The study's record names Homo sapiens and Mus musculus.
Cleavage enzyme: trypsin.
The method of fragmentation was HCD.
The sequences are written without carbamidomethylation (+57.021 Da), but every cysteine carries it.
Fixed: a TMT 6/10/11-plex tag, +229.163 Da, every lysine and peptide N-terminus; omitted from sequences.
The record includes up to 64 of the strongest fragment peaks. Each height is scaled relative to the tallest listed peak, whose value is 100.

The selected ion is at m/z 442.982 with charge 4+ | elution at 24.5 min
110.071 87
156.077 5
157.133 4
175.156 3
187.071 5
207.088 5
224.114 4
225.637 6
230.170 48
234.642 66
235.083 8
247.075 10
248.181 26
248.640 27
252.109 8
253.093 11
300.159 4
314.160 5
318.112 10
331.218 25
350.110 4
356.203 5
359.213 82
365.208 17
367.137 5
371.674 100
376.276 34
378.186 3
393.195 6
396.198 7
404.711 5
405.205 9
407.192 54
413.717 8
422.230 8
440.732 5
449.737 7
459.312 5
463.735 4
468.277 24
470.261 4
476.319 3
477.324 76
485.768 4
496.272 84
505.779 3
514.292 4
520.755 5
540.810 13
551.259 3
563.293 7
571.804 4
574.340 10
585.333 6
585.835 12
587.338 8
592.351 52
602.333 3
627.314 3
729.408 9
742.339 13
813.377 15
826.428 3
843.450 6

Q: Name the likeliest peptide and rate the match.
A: EHMDAINHDTK
Conf.: 99%

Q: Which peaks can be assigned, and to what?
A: y1 (376.276), y2 (477.324), y3 (592.351), y4 (729.408), y4++ (365.208), y5 (843.450), y5++ (422.230), y7++ (514.292), y8++ (571.804), b1 (359.213), b2 (496.272), b2++ (248.640), b3 (627.314), b3++ (314.160), b4 (742.339), b4++ (371.674), b5 (813.377), b5++ (407.192), b6++ (463.735), b7++ (520.755), b8+++ (393.195), y2-H2O (459.312), y3-H2O (574.340), y4-H2O++ (356.203), y5-NH3 (826.428), y5-NH3++ (413.717), y6-NH3++ (470.261), y7-NH3++ (505.779), y8-NH3++ (563.293), a1 (331.218), a2 (468.277), internal DA (187.071), internal NH-CO (224.114), internal MD (247.075), internal NH (252.109), internal HD (253.093), internal MDA (318.112), internal NHD (367.137), imm H (110.071), cleaved tag (230.170)

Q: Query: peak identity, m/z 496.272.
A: m/z 496.272, ion b2, the first 2 residues (EH), charge 1+.

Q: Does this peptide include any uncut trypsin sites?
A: Missed cleavages: none.

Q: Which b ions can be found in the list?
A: b1, b2, b3, b4, b5, b6, b7 and b8.

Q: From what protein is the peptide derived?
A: Structural maintenance of chromosomes protein 3 (SMC3, Q9UQE7, Homo sapiens), residues 910 to 920; it is shared, with other genes numbering 1.